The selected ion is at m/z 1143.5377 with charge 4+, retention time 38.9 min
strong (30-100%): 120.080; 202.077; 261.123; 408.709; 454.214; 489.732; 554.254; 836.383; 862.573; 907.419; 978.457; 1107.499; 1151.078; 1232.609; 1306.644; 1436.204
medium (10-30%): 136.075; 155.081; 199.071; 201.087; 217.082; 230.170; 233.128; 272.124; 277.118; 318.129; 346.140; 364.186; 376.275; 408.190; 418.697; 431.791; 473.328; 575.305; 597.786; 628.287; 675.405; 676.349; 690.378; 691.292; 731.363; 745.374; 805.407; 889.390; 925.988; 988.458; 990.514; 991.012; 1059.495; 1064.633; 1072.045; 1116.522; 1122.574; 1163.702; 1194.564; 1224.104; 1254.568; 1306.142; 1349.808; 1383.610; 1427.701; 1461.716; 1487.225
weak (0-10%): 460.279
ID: (tmt)-MVDTC(cam)AAEFESETPYFYGTYEEENESVVSDK(tmt)EK(tmt)
How sure: 99%
Molecular formula: C192[13C]12H303N40[15N]3O71S2 | Matched intensity: 68% | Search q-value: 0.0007 | Precursor neutral mass: 4570.122 Da
Ions assigned: imm. F 120.080, imm. Y 136.075, internal-DT-H2O 199.071, internal-AE 201.087, internal-DT 217.082, cleaved tag 230.170, internal-PY-CO 233.128, internal-PY 261.123, internal-AAE 272.124, internal-EF 277.118, internal-SET 318.129, y1 376.275, internal-PYF 408.190, y3++ 431.791, b2 460.279, b3 575.305, y8++ 675.405, b4 676.349, b5 836.383, y3 862.573, b6 907.419, y12++ 925.988, b7 978.457, y13++ 990.514, y13++ 13C 991.012, y5 1064.633, y14++ 1072.045, b8 1107.499, y15++ 1122.574, y16++ 1151.078, y6 1163.702, y17-NH3++ 1224.104, y17++ 1232.609, b9 1254.568, y18++ 1306.142, y18++ 13C 1306.644, y8 1349.808, b10 1383.610, y20++ 1436.204

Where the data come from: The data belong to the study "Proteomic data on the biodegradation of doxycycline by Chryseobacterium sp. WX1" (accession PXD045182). The sample was prepared from Chryseobacterium sp. P567. Conditions of this sample: strain: WX1; material: cells; time: 24 h; medium: doxycycline degradation medium. The proteins were cleaved with trypsin. Acquisition: HCD on Orbitrap Exploris 480.